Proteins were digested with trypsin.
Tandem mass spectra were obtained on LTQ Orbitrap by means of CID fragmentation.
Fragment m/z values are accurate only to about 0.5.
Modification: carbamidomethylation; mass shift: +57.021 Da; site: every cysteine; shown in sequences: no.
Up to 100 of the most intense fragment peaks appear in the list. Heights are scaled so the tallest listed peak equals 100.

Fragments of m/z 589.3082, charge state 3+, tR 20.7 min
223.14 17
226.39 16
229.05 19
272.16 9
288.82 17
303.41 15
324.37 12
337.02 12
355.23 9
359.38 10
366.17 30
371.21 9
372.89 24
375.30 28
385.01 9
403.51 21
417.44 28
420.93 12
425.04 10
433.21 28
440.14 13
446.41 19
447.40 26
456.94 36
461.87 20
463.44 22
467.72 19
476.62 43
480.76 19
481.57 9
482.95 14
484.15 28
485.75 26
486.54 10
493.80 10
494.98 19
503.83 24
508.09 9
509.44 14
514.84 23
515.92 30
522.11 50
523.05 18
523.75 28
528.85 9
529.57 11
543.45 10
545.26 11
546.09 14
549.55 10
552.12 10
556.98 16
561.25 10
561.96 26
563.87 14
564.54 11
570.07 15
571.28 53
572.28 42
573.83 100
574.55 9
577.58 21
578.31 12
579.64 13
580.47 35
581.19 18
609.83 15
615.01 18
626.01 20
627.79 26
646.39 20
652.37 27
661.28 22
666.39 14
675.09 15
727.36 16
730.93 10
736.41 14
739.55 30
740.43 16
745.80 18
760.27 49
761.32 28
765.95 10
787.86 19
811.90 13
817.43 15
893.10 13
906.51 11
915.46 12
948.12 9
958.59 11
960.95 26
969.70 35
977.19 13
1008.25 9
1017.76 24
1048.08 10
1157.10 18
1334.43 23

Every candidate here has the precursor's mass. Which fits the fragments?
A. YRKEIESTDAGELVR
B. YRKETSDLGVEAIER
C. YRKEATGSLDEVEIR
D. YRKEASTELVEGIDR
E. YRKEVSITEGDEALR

C, i.e. YRKEATGSLDEVEIR. Totals of matched b and y ions: 8 for A, 5 for B, 19 for C, 6 for D and 6 for E.

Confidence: firm
Peak identities:
  760.27 y6
  739.55 b13 2+
  761.32 y6 isotope
  417.44 y3
  447.40 b8 2+
  503.83 b9 2+
  626.01 b11 2+
  480.76 y8 2+
  509.44 y9 2+
  561.25 b10 2+